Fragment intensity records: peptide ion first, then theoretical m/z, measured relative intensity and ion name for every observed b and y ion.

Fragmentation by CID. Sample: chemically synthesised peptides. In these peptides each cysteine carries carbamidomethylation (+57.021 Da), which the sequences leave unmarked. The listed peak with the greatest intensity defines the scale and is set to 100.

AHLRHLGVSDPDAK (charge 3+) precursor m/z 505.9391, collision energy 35
209.103;5 b2
218.150;23 y2
308.177;1 b5++
322.187;2 b3
364.719;9 b6++
393.230;6 b7++
430.230;61 y4
442.764;15 b8++
451.235;3 y9++
478.288;2 b4
486.280;2 b9++
543.794;95 b10++
597.815;3 y11++
615.347;7 b5
632.289;7 y6
649.834;100 b12++
654.357;21 y12++
685.352;4 b13++
728.431;3 b6
731.357;2 y7
788.378;8 y8
884.521;1 b8

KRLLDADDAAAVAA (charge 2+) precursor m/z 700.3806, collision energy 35
285.203;1 b2
473.272;1 y6
511.371;1 b4
535.285;6 b10++
570.804;31 b11++
620.338;100 b12++
626.398;4 b5
655.857;62 b13++
812.462;5 b7
927.489;7 b8
998.527;3 b9
1069.564;3 b10
1140.601;5 b11

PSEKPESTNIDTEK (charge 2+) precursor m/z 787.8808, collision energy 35
314.135;5 b3
377.203;5 y3
442.230;14 b4
492.230;5 y4
539.282;1 b5
567.270;2 y10++
605.314;3 y5
631.317;10 y11++
668.325;3 b6
695.838;3 y12++
714.828;5 b13++
719.357;4 y6
739.354;12 y13++
755.357;10 b7
820.405;3 y7
856.405;2 b8
907.437;7 y8
970.448;4 b9
1036.479;2 y9
1083.532;3 b10
1133.532;100 y10
1198.559;11 b11
1261.627;4 y11
1299.606;2 b12
1428.649;2 b13

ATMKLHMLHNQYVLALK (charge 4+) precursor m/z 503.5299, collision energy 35
173.092;4 b2
260.197;4 y2
331.234;4 y3
341.689;4 b6++
353.729;1 y6++
393.204;8 b10+++
407.209;1 b7++
417.758;3 y7++
435.890;19 b11+++
443.916;3 y11+++
444.318;23 y4
474.779;7 y8++
489.603;7 y12+++
490.244;16 b12+++
523.267;9 b13+++
532.281;11 b9++
543.386;19 y5
545.312;1 b5
560.962;3 b14+++
569.996;8 y14+++
589.302;5 b10++
599.851;3 y10++
613.676;100 y15+++
647.358;29 y16+++
653.331;16 b11++
665.371;16 y11++
682.370;4 b6
706.450;21 y6
733.900;3 y12++
734.863;15 b12++
784.397;8 b13++
790.443;7 y13++
834.508;1 y7
840.939;5 b14++
876.458;8 b15++

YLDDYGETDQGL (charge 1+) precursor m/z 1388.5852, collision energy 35
507.209;4 b4
533.257;7 y5
662.299;4 y6
670.272;11 b5
719.321;31 y7
727.293;10 b6
856.336;51 b7
882.384;46 y8
957.384;43 b8
997.411;7 y9
1072.411;90 b9
1112.438;13 y10
1200.469;100 b10
1257.491;61 b11

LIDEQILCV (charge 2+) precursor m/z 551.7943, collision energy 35
227.175;25 b2
278.117;46 y2
342.202;7 b3
391.201;79 y3
471.245;14 b4
504.285;36 y4
599.304;32 b5
632.344;11 y5
712.388;100 b6
761.386;4 y6
825.472;79 b7
876.413;79 y7
985.502;32 b8

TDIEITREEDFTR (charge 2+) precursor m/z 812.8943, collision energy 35
423.235;29 y3
459.209;2 b4
527.252;1 y8++
538.262;5 y4
583.794;7 y9++
648.315;2 y10++
667.305;4 y5
704.857;100 y11++
725.838;1 b12++
762.370;1 y12++
796.347;4 y6
958.484;2 b8
1087.527;5 b9
1202.554;35 b10
1450.670;2 b12

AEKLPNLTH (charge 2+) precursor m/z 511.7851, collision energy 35
201.087;6 b2
270.163;3 b5++
329.182;3 b3
347.698;1 y6++
370.208;10 y3
383.727;2 b7++
411.745;57 y7++
434.250;8 b8++
476.267;9 y8++
484.251;10 y4
581.304;2 y5
653.362;6 b6
694.388;100 y6
822.483;8 y7
867.493;2 b8

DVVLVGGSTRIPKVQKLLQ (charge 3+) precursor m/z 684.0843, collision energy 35
215.103;8 b2
260.160;2 y2
314.171;22 b3
315.203;3 y5++
427.255;17 b4
428.784;4 y7++
477.311;5 y8++
501.340;1 y4
526.324;6 b5
583.345;2 b6
597.846;3 b12++
611.903;2 y10++
629.398;4 y5
640.366;2 b7
661.893;3 b13++
662.427;8 y11++
705.943;5 y12++
711.427;2 b14++
727.398;1 b8
728.466;4 y6
734.454;20 y13++
762.965;83 y14++
775.457;1 b15++
812.499;100 y15++
828.446;1 b9
839.504;6 b16++
856.561;1 y7
869.041;70 y16++
896.046;12 b17++
918.575;17 y17++
952.588;45 b18++
953.614;16 y8
984.547;2 b10
1097.631;5 b11

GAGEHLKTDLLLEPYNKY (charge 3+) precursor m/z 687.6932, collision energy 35
226.598;7 b5++
310.176;9 y2
315.130;2 b4
342.671;10 y5++
397.711;2 b8++
407.193;5 y6++
424.219;15 y3
452.189;5 b5
455.225;17 b9++
463.735;2 y7++
511.767;22 b10++
520.277;3 y8++
565.273;20 b6
568.309;81 b11++
576.819;10 y9++
587.282;7 y4
624.851;100 b12++
689.372;6 b13++
693.368;12 b7
737.899;11 b14++
748.903;5 y12++
794.416;7 b8
805.445;10 y13++
813.378;65 y6
819.430;36 b15++
873.975;16 y14++
876.452;69 b16++
909.442;18 b9
926.462;62 y7
938.496;1 y15++
940.499;58 b17++
967.007;5 y16++
1022.527;17 b10
1039.546;13 y8
1135.611;20 b11
1152.630;6 y9
1248.695;8 b12
1377.737;10 b13

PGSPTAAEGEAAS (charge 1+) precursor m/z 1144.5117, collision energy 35
440.214;7 b5
511.251;12 b6
563.231;3 y6
582.288;17 b7
634.268;3 y7
705.305;2 y8
711.331;36 b8
768.352;10 b9
897.395;57 b10
903.405;25 y10
968.432;63 b11
990.437;10 y11
1039.469;100 b12

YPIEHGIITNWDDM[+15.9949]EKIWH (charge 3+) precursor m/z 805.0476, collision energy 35
320.658;12 b5++
342.156;12 y2
374.207;6 b3
430.210;6 y6++
455.240;12 y3
487.724;29 y7++
503.250;18 b4
545.237;6 y8++
583.335;12 y4
638.277;18 y9++
640.309;24 b5
662.838;12 b11++
695.298;12 y10++
697.330;12 b6
712.378;24 y5
720.351;29 b12++
745.822;24 y11++
777.865;24 b13++
810.414;18 b7
858.906;6 y13++
859.413;18 y6
887.417;41 y14++
915.904;12 b15++
923.499;41 b8
955.946;82 y15++
974.440;18 y7
979.951;12 b16++
1020.468;47 y16++
1024.546;12 b9
1036.493;41 b17++
1077.010;35 y17++
1089.467;24 y8
1125.536;6 y18++
1129.533;100 b18++
1138.589;29 b10
1275.546;6 y9
1439.695;6 b12

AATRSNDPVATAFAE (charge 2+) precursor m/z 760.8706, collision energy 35
219.098;4 y2
366.166;15 y3
400.230;3 b4
437.203;11 y4
456.730;1 b9++
538.251;21 y5
542.773;5 b11++
578.291;25 b12++
601.305;7 b6
609.288;18 y6
651.826;75 b13++
687.344;100 b14++
689.833;6 y13++
708.356;1 y7
716.332;30 b7
725.352;1 y14++
805.409;23 y8
912.453;32 b9
920.436;3 y9
983.490;42 b10
1084.538;36 b11
1121.511;3 y11
1155.575;43 b12
1302.644;12 b13